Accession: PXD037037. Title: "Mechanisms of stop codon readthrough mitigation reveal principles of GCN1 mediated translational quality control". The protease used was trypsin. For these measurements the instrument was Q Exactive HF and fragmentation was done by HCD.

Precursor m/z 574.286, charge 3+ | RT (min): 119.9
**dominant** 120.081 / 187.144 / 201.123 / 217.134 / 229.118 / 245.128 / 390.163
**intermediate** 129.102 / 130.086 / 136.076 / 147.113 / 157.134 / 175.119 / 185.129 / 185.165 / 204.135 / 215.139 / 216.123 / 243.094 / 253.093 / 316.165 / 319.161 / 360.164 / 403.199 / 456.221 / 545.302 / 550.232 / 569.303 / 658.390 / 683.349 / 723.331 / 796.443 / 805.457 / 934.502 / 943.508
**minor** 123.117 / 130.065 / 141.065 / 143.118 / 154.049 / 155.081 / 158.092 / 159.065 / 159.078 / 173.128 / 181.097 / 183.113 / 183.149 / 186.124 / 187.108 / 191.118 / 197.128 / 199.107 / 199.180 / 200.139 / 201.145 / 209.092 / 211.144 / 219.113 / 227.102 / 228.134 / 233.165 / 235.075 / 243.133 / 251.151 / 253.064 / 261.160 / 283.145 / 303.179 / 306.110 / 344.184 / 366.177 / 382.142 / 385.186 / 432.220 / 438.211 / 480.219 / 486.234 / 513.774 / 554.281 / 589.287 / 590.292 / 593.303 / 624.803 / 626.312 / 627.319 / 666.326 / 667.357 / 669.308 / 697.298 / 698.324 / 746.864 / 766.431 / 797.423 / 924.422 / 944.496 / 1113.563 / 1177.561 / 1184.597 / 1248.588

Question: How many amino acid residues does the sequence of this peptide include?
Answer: 15 residues in total.

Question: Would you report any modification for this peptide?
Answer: Yes, oxidation on M7.

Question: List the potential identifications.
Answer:
#1 VEPFASM(ox)FINLHDGK: 99%

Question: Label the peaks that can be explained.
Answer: 120.081 is immonium F | 201.123 is a2 | 229.118 is b2 | 683.349 is y6 | 456.221 is y4 | 129.102 is y1-H2O | 204.135 is y2 | 319.161 is y3 | 316.165 is int(PFA) | 943.508 is y8 | 569.303 is y5 | 147.113 is y1 | 130.086 is y1-NH3 | 550.232 is int(PFASM(ox)) | 403.199 is int(PFAS) | 697.298 is int(PFASM(ox)F) | 438.211 is y4-H2O | 666.326 is y6-NH3 | 187.108 is y2-NH3 | 480.219 is int(NLHD) | 1113.563 is y10-CH4SO | 624.803 is y11^2+ | 1248.588 is y11 | 1177.561 is y10 | 746.864 is y13^2+ | 382.142 is int(SM(ox)F) | 306.110 is int(ASM(ox)) | 186.124 is y2-H2O | 366.177 is int(LHD) | 589.287 is y10^2+